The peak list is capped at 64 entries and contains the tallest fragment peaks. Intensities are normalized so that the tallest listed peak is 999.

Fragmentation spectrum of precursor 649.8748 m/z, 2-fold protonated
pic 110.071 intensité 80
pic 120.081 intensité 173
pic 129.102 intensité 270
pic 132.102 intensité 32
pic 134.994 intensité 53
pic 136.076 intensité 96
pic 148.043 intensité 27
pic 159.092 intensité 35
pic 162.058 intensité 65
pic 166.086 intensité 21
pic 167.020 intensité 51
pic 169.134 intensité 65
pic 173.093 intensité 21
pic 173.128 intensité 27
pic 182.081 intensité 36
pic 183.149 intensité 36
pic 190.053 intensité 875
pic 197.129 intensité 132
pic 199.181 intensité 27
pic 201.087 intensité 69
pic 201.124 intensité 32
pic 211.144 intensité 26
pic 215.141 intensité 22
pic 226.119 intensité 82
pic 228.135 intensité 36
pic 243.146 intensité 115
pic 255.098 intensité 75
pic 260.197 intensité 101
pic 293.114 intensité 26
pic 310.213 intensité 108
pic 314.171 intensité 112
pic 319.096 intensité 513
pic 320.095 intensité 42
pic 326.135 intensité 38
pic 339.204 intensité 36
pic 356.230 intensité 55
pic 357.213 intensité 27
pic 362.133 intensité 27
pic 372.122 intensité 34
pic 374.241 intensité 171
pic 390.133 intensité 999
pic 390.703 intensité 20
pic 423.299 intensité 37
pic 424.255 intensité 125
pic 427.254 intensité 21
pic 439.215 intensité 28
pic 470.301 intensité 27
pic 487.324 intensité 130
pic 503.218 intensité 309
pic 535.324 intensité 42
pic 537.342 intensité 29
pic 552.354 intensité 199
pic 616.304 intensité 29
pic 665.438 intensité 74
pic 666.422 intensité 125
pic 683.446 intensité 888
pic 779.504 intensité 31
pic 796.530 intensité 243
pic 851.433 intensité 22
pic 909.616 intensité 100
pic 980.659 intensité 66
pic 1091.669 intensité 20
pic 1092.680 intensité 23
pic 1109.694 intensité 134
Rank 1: [+42.0106]-M[+15.9949]EALIPVINKL
Confidence in the match: firm, 99%
Lower-ranked matches: none
Calculated mass: 1297.7316 Da
Error: +2.7 ppm
Matched intensity: 81%
Bonds covered: 9 of 10
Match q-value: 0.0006
Organism: Homo sapiens
Precursor neutral mass: 1297.735 Da
Order not fixed by the main ion series: P6-V7
Ion assignments: y1 (132.102), y2 (260.197), y3 (374.241), y4 (487.324), y6 (683.446), y7 (796.530), y8 (909.616), y9 (980.659), y10 (1109.694), b1 (190.053), b2 (319.096), b3 (390.133), b4 (503.218), b5 (616.304), y3-18 (356.230), y3-17 (357.213), y4-17 (470.301), y6-17 (666.422), y7-17 (779.504), b2-64 (255.098), b3-64 (326.135), b3-18 (372.122), a1 (162.058), int. PV-28 (169.134), int. EA-28 (173.093), int. IP-28 (183.149), int. PV (197.129), int. EA (201.087), int. IP (211.144), int. IN (228.135), int. NK (243.146), int. IPV (310.213), int. EAL (314.171), int. LIPV (423.299), int. PVIN (424.255), int. EALI (427.254), int. PVINK (552.354)

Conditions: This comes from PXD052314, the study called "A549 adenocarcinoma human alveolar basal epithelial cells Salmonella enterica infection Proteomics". Organisms in this study: Escherichia coli and Homo sapiens. The study asks whether proteasome-derived peptides act as antimicrobial defense peptides and how proteasome composition changes during bacterial infection. A549 lung epithelial cells were infected with Salmonella enterica for 1 or 4 hours in triplicate and analysed by whole-cell shotgun proteomics, peptidomics of proteasome-derived peptides (MAPP) and proteasome pull-down proteomics. Sample conditions: strain: A549; material: cells. Take into account that no protease digestion was applied to these peptides. Peptides were fragmented with HCD and the spectra were recorded on Orbitrap Exploris 480.